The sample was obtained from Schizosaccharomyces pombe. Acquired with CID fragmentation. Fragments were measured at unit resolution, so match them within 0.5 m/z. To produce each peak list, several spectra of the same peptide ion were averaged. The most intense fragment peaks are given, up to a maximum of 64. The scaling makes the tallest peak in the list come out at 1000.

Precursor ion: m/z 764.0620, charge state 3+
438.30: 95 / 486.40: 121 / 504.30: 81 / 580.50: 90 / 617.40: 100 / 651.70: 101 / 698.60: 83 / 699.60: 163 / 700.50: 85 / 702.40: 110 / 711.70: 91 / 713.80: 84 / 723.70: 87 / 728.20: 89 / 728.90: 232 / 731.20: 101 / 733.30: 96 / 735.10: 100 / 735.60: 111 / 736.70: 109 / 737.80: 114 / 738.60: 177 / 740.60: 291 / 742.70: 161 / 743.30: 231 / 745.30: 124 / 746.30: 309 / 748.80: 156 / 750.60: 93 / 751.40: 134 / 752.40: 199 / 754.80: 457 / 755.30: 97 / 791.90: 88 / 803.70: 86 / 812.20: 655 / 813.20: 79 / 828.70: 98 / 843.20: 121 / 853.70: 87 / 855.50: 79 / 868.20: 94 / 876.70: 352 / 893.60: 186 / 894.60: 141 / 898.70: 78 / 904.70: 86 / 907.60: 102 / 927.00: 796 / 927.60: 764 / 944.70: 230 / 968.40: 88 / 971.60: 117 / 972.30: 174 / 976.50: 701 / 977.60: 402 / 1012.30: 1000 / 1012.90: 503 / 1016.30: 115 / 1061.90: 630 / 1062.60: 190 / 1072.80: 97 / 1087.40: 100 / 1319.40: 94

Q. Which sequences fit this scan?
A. APVAVTEFRPSELFELNENK (confidence 0.99)

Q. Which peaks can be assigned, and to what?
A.
y4	504.30
y5	617.40
y6	746.30
y7	893.60
y12²⁺	738.60
y13²⁺	812.20
y14²⁺	876.70
y15²⁺	927.00
y16²⁺	976.50
y17²⁺	1012.30
y18²⁺	1061.90
y19³⁺	740.60
b5	438.30
b9	971.60
b13²⁺	699.60
b19²⁺	1072.80

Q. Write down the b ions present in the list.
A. b5, b9, b13 and b19.